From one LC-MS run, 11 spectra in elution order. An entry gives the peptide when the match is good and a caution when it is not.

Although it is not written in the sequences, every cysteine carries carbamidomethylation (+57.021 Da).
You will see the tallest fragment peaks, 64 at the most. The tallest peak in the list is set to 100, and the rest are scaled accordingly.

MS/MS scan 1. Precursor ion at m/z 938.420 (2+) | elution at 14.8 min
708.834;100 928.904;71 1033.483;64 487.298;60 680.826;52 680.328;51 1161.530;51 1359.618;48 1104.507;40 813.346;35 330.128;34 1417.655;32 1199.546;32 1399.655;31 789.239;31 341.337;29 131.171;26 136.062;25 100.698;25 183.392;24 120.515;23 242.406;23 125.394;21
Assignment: EAEEGPTGASESQDSPRK via the M+1 peak
How sure: very likely, 90%
Modifications: none
Calculated monoisotopic mass: 1873.8290 Da
Explained intensity: 65%
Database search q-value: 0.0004
Source protein: SH3 and PX domain-containing protein 2A (SH3PXD2A, Q5TCZ1)
Measured neutral mass: 1874.825 Da (M+1 peak)
Stretches of unproven order: E1-E3, P6-T7, S10-D14, S15-K18
Interpreted peaks:
330.128: b3
487.298: y4
680.328: y13 2+
680.826: y13 2+ M+1
708.834: y14 2+
928.904: precursor-H2O 2+
1033.483: y9
1104.507: y10
1161.530: y11
1359.618: y13
1399.655: y14-NH3

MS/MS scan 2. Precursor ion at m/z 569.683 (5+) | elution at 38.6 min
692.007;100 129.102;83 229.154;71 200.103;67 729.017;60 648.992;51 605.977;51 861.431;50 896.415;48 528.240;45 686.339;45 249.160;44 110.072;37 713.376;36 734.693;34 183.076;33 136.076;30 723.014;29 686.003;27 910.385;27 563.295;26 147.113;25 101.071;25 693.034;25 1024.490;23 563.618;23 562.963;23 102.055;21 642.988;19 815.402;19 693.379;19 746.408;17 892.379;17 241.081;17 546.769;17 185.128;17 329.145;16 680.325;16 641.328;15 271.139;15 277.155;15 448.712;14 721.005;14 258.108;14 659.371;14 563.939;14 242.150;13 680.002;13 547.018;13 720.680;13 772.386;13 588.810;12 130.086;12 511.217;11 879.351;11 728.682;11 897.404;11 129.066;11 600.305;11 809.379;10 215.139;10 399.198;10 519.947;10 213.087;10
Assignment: AQAQELQEEEERPGAGAASPRAGPQHK via the M+2 peak
How sure: very likely, 90%
Modifications: none
Calculated monoisotopic mass: 2841.3754 Da
Explained intensity: 46%
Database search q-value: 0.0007
Source protein: IQ motif and SEC7 domain-containing protein 3 (IQSEC3, Q9UPP2)
Measured neutral mass: 2843.379 Da (M+2 peak)
Stretches of unproven order: A1-Q2, R12-A15, G16-H26
Interpreted peaks:
101.071: immonium Q
102.055: immonium E
110.072: immonium H
129.102: y1-H2O
130.086: y1-NH3
147.113: y1
183.076: b2-NH3
200.103: b2
271.139: b3
329.145: int AQE
399.198: b4
511.217: b5-NH3
519.947: y16 3+
528.240: b5
562.963: y17 3+
563.295: y17 3+ M+1
588.810: y12 2+
605.977: y18 3+
641.328: b6
648.992: y19 3+
692.007: y20 3+
734.693: y21 3+
772.386: y22 3+
815.402: y23 3+

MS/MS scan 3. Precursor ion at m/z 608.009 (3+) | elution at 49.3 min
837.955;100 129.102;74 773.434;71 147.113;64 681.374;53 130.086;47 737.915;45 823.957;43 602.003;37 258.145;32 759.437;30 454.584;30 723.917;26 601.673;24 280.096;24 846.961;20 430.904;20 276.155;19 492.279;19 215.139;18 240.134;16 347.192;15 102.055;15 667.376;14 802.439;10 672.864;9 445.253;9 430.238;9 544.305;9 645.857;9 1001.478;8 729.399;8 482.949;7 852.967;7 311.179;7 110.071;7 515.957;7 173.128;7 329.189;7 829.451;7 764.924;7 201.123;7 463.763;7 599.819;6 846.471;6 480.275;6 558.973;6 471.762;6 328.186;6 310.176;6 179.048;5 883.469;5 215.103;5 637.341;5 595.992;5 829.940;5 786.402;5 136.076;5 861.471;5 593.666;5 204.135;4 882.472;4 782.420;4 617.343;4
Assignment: VTGLNRRELGHGALAEK via the M+1 peak
How sure: near certain, 99%
Modifications: none
Calculated monoisotopic mass: 1820.0017 Da
Explained intensity: 64%
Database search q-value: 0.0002
Source protein: Polyribonucleotide nucleotidyltransferase 1, mitochondrial (PNPT1, Q8TCS8)
Measured neutral mass: 1821.005 Da (M+1 peak)
Stretches of unproven order: L4-E8, G10-H11
Interpreted peaks:
102.055: immonium E
110.071: immonium H
129.102: y1-H2O
130.086: y1-NH3
147.113: y1
173.128: a2
201.123: b2
240.134: b3-H2O
258.145: b3
276.155: y2
347.192: y3
463.763: b8 2+
601.673: precursor-H2O 3+
602.003: precursor-NH3 3+
617.343: b11 2+
637.341: b12-NH3 2+
645.857: b12 2+
672.864: b13-NH3 2+
681.374: b13 2+
729.399: b14-NH3 2+
737.915: b14 2+
764.924: b15-NH3 2+
773.434: b15 2+
782.420: y8
802.439: y15-NH3 2+
837.955: b16 2+
852.967: y16-NH3 2+
861.471: y16 2+

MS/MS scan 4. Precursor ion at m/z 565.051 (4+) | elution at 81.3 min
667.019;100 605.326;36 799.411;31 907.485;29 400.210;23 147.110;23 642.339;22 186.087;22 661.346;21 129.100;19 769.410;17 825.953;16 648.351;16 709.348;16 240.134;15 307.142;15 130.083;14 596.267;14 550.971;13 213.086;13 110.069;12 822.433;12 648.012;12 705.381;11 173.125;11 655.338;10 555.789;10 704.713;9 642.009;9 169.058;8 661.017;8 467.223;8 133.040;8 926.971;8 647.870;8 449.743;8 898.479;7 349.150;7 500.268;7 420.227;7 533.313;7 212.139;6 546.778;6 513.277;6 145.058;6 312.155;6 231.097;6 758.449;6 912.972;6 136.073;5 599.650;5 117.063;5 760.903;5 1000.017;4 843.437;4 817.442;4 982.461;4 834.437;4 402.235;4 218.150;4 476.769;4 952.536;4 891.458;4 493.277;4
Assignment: GSIGQYIQDRSVGHSRIPSAK via the M+1 peak
How sure: near certain, 99%
Modifications: none
Calculated monoisotopic mass: 2255.1771 Da
Explained intensity: 49%
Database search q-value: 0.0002
Source protein: Ubiquitin carboxyl-terminal hydrolase CYLD (CYLD, Q9NQC7)
Measured neutral mass: 2256.175 Da (M+1 peak)
Stretches of unproven order: G1-S2, R10-V12, G13-H14, S15-I17, P18-S19, A20-K21
Interpreted peaks:
110.069: immonium H
136.073: immonium Y
186.087: int GQ
218.150: y2
240.134: b3-H2O
349.150: int GQY
402.235: y4
476.769: y9 2+
513.277: y14 3+
550.971: y15 3+
605.326: y16 3+
647.870: y12 2+
648.012: y17 3+
648.351: y17 3+ M+1
667.019: y18 3+
704.713: y19 3+
705.381: y13 2+
758.449: y7
760.903: y14-NH3 2+
769.410: y14 2+
817.442: y15-NH3 2+
825.953: y15 2+
898.479: y16-H2O 2+
907.485: y16 2+
952.536: y9
1000.017: y18 2+

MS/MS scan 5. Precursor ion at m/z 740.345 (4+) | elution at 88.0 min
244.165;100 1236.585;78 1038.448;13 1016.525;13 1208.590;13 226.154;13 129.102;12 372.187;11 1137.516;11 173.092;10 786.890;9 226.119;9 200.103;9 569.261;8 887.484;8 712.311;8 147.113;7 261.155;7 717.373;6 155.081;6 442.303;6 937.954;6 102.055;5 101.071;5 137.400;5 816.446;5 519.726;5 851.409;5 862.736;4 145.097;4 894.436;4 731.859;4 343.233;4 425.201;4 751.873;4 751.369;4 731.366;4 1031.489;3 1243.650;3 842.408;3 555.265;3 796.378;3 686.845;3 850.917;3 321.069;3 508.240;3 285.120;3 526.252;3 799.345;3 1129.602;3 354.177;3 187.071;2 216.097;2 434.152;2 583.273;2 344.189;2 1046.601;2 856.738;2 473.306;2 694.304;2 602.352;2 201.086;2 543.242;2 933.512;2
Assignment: ATAQPPTETGESSQAEENIEAVDETKPK via the M+1 peak
How sure: toss-up, 55%
Measured neutral mass: 2957.351 Da (M+1 peak)
Interpreted peaks:
101.071: immonium Q
102.055: immonium E
129.102: y1-H2O
145.097: a2
147.113: y1
155.081: b2-H2O
173.092: b2
187.071: int GE
200.103: int AQ
201.086: int AE
216.097: int SQ
226.119: b3-H2O
226.154: y2-H2O
244.165: y2
354.177: b4-H2O
372.187: b4
425.201: int PPTE
473.306: y4
526.252: int PPTET
583.273: int PPTETG
602.352: y5
686.845: y12 2+
717.373: y6
751.369: y13 2+
751.873: y13 2+ M+1
786.890: y14 2+
796.378: b8
816.446: y7
842.408: y15-NH3 2+
850.917: y15 2+
862.736: y24 3+
887.484: y8
894.436: y16 2+
937.954: y17 2+
1016.525: y9
1129.602: y10
1137.516: y21-NH3 2+
1243.650: y11

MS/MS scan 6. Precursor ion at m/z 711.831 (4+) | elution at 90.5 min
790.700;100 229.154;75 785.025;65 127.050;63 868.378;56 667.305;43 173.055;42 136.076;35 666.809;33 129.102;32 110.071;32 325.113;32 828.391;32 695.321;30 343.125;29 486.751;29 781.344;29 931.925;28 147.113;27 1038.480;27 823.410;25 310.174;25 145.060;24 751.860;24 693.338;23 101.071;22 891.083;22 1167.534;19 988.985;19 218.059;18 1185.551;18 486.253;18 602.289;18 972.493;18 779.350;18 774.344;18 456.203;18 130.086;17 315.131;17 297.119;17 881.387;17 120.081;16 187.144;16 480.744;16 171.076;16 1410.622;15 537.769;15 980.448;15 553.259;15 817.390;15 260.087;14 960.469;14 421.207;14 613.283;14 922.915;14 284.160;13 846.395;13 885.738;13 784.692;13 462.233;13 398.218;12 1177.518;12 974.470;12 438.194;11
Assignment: GDSTLPMNRNPLHNEEGLSNNDQYK via the M+1 peak
How sure: near certain, 99%
Modifications: none
Calculated monoisotopic mass: 2842.2940 Da
Explained intensity: 50%
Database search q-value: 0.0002
Source protein: Glutamate receptor ionotropic, NMDA 2A (GRIN2A, Q12879)
Measured neutral mass: 2843.295 Da (M+1 peak)
Stretches of unproven order: G1-D2, P6-L12, N14-E15, D22-Q23
Interpreted peaks:
101.071: immonium Q
110.071: immonium H
129.102: y1-H2O
130.086: y1-NH3
136.076: immonium Y
145.060: a2
147.113: y1
173.055: b2
260.087: b3
310.174: y2
343.125: b4-H2O
421.207: y3-NH3
456.203: b5-H2O
553.259: y4
613.283: int PMNRN
667.305: y5
774.344: y13 2+
781.344: y6
790.700: y20 3+
828.391: y21 3+
868.378: y7
891.083: y23 3+
922.915: b17-H2O 2+
931.925: b17 2+
1038.480: y9
1167.534: y10
1185.551: y20 2+
1410.622: y12

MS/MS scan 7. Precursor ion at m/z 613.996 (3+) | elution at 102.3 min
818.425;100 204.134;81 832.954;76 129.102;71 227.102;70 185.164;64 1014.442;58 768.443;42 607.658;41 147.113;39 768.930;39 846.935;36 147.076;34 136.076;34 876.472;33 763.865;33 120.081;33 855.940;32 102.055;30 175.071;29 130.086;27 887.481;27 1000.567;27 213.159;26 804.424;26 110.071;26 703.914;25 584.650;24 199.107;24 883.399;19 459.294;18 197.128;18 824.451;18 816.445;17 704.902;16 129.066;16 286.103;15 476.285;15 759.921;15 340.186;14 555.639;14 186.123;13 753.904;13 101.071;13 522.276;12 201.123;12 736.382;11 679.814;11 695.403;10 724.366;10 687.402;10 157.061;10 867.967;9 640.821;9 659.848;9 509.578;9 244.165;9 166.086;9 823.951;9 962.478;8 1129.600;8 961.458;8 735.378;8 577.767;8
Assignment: SSEEAVREVHRLIEGK via the M+1 peak
How sure: near certain, 99%
Modifications: none
Calculated monoisotopic mass: 1837.9646 Da
Explained intensity: 54%
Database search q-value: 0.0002
Source protein: Tubulin polymerization-promoting protein (TPPP, O94811)
Measured neutral mass: 1838.966 Da (M+1 peak)
Stretches of unproven order: A5-E8, V9-R11
Interpreted peaks:
102.055: immonium E
110.071: immonium H
129.102: y1-H2O
130.086: y1-NH3
147.076: a2
147.113: y1
157.061: b2-H2O
175.071: b2
186.123: y2-H2O
204.134: y2
286.103: b3-H2O
476.285: y8 2+
522.276: int REVH
555.639: y14 3+
584.650: y15 3+
607.658: precursor-H2O 3+
640.821: b11 2+
695.403: y12-NH3 2+
703.914: y12 2+
753.904: b13 2+
759.921: y13-NH3 2+
768.443: y13 2+
818.425: b14 2+
823.951: y14-H2O 2+
824.451: y14-H2O 2+ M+1
832.954: y14 2+
846.935: b15 2+
867.967: y15-NH3 2+
876.472: y15 2+

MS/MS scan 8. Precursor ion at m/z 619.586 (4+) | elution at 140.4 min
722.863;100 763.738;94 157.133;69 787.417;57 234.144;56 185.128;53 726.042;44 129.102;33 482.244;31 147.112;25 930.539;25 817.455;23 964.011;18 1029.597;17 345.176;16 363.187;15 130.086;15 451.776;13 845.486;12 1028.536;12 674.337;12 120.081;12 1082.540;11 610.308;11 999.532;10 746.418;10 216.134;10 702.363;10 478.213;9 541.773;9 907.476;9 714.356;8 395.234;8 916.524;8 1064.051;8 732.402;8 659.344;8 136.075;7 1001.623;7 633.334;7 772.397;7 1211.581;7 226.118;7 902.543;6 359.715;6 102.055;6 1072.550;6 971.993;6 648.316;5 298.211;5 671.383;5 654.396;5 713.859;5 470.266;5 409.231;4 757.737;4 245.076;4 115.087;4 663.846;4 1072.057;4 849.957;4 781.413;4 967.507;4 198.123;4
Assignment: LAIAERYLVPQARALCGLDESK via the M+2 peak
How sure: near certain, 99%
Modifications: only the fixed ones
Calculated monoisotopic mass: 2472.3159 Da
Explained intensity: 78%
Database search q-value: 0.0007
Source protein: Lon protease homolog, mitochondrial (LONP1, P36776)
Measured neutral mass: 2474.315 Da (M+2 peak)
Stretches of unproven order: A12-C16, G17-L18
Interpreted peaks:
102.055: immonium E
129.102: y1-H2O
130.086: y1-NH3
136.075: immonium Y
147.112: y1
157.133: a2
185.128: b2
198.123: int PQ-CO
216.134: y2-H2O
226.118: int PQ
234.144: y2
245.076: int DE
298.211: b3
345.176: y3-H2O
363.187: y3
409.231: b7 2+
478.213: y4
482.244: y13 3+
610.308: y11 2+
648.316: y6
654.396: b6
659.344: y17 3+
674.337: y12 2+
702.363: y18 3+
713.859: y13-H2O 2+
714.356: y13-NH3 2+
722.863: y13 2+
726.042: y19 3+
763.738: y20 3+
772.397: y14 2+
787.417: y21 3+
817.455: b7
902.543: a8
930.539: b8
1029.597: b9

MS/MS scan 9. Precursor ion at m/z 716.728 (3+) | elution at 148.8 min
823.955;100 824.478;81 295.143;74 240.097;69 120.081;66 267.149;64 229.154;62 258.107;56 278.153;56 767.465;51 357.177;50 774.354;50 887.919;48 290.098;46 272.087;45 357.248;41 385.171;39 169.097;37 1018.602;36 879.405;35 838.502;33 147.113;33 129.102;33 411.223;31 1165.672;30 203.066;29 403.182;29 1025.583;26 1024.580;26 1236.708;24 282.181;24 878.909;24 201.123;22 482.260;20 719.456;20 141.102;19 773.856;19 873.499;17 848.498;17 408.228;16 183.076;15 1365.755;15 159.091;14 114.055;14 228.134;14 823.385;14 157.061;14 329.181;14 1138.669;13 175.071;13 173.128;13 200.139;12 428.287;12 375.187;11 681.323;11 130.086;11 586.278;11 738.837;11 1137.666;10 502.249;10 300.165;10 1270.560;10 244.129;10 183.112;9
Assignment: SDSLVPALEAFGLEGVFRIK
How sure: near certain, 99%
Modifications: none
Calculated monoisotopic mass: 2147.1627 Da
Explained intensity: 35%
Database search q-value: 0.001
Source protein: 2',5'-phosphodiesterase 12 (PDE12, Q6L8Q7)
Measured neutral mass: 2147.162 Da
Peptide ends: one end was not made by the enzyme
Stretches of unproven order: S1-D2, P6-L8, G12-L13, G15-I19
Interpreted peaks:
120.081: immonium F
129.102: y1-H2O
130.086: y1-NH3
147.113: y1
175.071: a2
200.139: y3-NH3 2+
203.066: b2
272.087: b3-H2O
282.181: int PAL
290.098: b3
357.177: int GLEG
375.187: a4
385.171: b4-H2O
403.182: b4
411.223: int PALE
482.260: int PALEA
502.249: b5
719.456: y6
848.498: y7
873.499: y16 2+
1018.602: y9
1165.672: y10
1236.708: y11
1365.755: y12

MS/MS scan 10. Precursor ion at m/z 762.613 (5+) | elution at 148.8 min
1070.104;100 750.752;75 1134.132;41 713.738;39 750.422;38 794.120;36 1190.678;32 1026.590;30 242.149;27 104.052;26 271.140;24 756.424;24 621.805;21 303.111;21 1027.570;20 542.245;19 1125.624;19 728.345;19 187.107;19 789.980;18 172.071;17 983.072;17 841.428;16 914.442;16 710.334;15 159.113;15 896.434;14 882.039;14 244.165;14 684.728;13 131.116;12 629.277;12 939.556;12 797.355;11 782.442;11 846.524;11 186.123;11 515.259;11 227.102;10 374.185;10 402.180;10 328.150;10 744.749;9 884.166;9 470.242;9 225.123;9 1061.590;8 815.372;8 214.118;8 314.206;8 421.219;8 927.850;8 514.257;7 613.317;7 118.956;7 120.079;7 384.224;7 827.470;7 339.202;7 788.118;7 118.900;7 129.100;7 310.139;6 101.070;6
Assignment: VSPETVDSVIMGNVLQSSSDAIYLARHVGLRVGIPK via the M+1 peak
How sure: very likely, 95%
Other contenders: VSPETVDSVIMGN[+0.9840]VLQSSSDAIYLARHVGLRVGIPK (long shot, 5%)
Deamidation and a 13C precursor both add about 1 Da.
Modifications: none
Calculated monoisotopic mass: 3807.0353 Da
Explained intensity: 73%
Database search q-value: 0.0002
Source protein: 3-ketoacyl-CoA thiolase, mitochondrial (ACAA2, P42765)
Measured neutral mass: 3808.029 Da (M+1 peak)
Stretches of unproven order: V1-S2, P3-V6, G12-V14, Y23-I34, P35-K36
Interpreted peaks under the best match:
101.070: immonium Q
104.052: immonium M
129.100: y1-H2O
159.113: a2
172.071: int GN
186.123: int NV-CO
187.107: b2
214.118: int NV
227.102: int PE
242.149: int LQ
244.165: y2
271.140: int GNV
303.111: int MGN
310.139: int PET-H2O
328.150: int PET
384.224: int GNVL
402.180: int MGNV
542.245: int PETVD
613.317: b6
629.277: int PETVDS
684.728: y19 3+
710.334: b7-H2O
713.738: y20 3+
728.345: b7
756.424: y21 3+
789.980: y14 2+
794.120: y22 3+
815.372: b8
846.524: y15 2+
882.039: y16 2+
884.166: y25 3+
896.434: b9-H2O
914.442: b9
927.850: y26 3+
939.556: y17 2+
983.072: y18 2+
1026.590: y19 2+
1027.570: y29 3+
1061.590: y20-NH3 2+
1070.104: y20 2+
1125.624: y21-NH3 2+
1134.132: y21 2+
1190.678: y22 2+

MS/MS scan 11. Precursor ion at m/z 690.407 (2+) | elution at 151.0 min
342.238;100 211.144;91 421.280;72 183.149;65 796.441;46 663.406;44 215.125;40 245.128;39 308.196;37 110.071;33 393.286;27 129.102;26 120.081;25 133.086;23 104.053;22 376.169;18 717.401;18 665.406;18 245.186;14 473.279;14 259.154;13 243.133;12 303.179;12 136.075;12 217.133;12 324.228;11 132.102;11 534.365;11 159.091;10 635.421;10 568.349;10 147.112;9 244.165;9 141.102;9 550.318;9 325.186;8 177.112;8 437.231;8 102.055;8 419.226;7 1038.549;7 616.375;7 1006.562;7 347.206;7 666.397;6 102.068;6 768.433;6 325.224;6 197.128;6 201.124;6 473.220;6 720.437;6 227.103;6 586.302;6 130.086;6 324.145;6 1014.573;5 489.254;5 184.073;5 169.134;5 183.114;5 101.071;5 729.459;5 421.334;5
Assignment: LEPPLIPFMPLL
How sure: very likely, 90%
Modifications: none
Calculated monoisotopic mass: 1378.7934 Da
Explained intensity: 41%
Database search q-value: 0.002
Source protein: Rap guanine nucleotide exchange factor 4 (RAPGEF4, Q8WZA2)
Measured neutral mass: 1378.799 Da
Peptide ends: one end was not made by the enzyme
Stretches of unproven order: L1-E2, P7-F8
Interpreted peaks:
102.055: immonium E
104.053: immonium M
120.081: immonium F
132.102: y1
243.133: b2
245.186: y2
308.196: int PPL
324.228: y3-H2O
342.238: y3
376.169: int PFM
419.226: b4-H2O
421.280: int PPLI
437.231: b4
473.220: int PFMP
473.279: y4
489.254: int IPFM
550.318: b5
568.349: int PLIPF
586.302: int PFMPL
663.406: b6
717.401: y6

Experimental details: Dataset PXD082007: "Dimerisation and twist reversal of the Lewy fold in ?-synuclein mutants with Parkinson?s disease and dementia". Sample species: Homo sapiens. Recorded for this sample: material: brain; extract: sarkosyl-insoluble fraction; method: label-free LC-MS/MS, Q Exactive Plus. Cleaved with trypsin. For these spectra the fragmentation method was HCD.